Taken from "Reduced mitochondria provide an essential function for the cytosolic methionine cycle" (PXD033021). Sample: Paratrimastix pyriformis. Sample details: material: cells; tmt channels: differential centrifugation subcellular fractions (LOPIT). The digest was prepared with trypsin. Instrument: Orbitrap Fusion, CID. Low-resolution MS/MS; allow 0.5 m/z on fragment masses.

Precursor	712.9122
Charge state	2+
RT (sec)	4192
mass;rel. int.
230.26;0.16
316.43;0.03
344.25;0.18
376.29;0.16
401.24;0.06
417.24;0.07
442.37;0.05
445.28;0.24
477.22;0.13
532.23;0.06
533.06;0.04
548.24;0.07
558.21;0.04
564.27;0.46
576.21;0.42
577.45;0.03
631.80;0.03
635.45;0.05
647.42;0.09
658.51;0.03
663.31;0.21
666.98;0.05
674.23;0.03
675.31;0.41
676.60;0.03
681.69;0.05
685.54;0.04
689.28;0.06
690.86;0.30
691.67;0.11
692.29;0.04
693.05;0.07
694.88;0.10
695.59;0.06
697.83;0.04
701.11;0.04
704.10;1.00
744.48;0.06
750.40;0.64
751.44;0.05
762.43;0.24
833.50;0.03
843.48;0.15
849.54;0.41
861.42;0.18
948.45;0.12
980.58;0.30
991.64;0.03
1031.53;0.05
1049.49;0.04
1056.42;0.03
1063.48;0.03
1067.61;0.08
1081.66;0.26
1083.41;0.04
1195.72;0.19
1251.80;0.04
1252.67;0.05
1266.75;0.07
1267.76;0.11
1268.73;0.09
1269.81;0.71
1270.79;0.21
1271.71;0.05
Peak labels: 376.29 y1; 477.22 y2; 564.27 y3; 663.31 y4; 750.40 y5; 849.54 y6; 980.58 y7; 1081.66 y8; 344.25 b1; 445.28 b2; 576.21 b3; 675.31 b4; 762.43 b5; 861.42 b6; 948.45 b7; 1049.49 b8; 1063.48 y8-18; 558.21 b3-18; 744.48 b5-18; 843.48 b6-18; 1031.53 b8-18; 417.24 a2; 548.24 a3; 647.42 a4; 833.50 a6; 704.10 p-18^2; 751.44 y5 M+1
Top candidate: [TMT6plex]-NTMVSVSTK[TMT6plex]
Probability correct: 0.99
Precursor mass error: -0.8 ppm
Intensity explained: 65%
Cleavages seen: 8 of 8
Protein: Tubulin gamma chain (PAPYR_7514, A0ABQ8UFI4)
Protein positions: 301-309